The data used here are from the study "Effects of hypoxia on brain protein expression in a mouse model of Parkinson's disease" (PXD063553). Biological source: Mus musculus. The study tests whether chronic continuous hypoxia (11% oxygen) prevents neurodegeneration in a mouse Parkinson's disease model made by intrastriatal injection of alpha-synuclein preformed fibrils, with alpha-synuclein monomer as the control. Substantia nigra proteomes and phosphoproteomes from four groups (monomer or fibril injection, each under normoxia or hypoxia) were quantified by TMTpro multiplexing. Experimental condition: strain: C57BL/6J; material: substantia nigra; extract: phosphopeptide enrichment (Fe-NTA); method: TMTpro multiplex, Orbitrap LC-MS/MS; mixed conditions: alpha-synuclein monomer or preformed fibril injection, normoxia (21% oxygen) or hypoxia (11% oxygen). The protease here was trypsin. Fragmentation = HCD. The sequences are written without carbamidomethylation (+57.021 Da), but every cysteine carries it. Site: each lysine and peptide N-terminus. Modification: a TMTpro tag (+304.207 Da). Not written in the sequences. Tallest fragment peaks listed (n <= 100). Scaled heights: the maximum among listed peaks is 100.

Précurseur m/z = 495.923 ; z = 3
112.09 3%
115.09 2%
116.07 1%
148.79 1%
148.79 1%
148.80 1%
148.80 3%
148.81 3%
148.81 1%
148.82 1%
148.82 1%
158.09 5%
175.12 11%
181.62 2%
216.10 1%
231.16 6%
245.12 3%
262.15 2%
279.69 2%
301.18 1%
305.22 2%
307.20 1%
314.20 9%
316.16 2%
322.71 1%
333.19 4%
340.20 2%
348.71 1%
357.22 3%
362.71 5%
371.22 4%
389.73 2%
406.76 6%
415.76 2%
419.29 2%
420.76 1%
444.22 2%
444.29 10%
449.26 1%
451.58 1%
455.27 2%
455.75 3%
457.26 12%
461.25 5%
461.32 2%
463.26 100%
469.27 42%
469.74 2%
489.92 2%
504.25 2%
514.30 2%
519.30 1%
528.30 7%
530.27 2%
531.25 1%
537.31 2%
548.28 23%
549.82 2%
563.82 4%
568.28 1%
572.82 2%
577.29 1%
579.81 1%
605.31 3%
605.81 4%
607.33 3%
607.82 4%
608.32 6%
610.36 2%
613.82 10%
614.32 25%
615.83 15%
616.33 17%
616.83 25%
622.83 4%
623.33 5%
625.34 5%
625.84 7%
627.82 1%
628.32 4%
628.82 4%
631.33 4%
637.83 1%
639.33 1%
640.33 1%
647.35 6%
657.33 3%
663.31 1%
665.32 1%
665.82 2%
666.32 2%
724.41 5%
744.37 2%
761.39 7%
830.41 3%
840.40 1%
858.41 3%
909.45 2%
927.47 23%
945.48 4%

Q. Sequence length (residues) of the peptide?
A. 10 residues long.

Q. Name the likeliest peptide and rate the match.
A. RPS[Phospho]NVSQASR (confidence 99%)

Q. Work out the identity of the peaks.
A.
463.26 precursor-H3PO4+++
548.28 y5
927.47 y9-H3PO4
175.12 y1
314.20 b3-H3PO4++
528.30 b7-H3PO4++
761.39 y7
647.35 y6
231.16 b1++
461.25 y4
158.09 y1-NH3
563.82 b8-H3PO4++
371.22 b4-H3PO4++
333.19 y3
830.41 y8-H3PO4
245.12 y2-NH3
112.09 imm(R-NH3)
607.33 b9-H3PO4++
489.92 precursor-H2O+++
504.25 b6-H2O++
744.37 y7-NH3
316.16 y3-NH3
262.15 y2
469.74 b5++
279.69 b2++
305.22 intact tag
444.22 y4-NH3
530.27 y5-H2O
461.32 b1
420.76 b5-H3PO4++
531.25 y5-NH3
568.28 b7-H2O++
577.29 b7++
216.10 int. SQ

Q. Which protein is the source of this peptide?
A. Sodium channel protein type 2 subunit alpha (Scn2a, B1AWN6), residues 621 to 630.

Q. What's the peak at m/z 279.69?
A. At m/z 279.69 the ion is b2++, which denotes the first 2 residues (RP), charge 2+.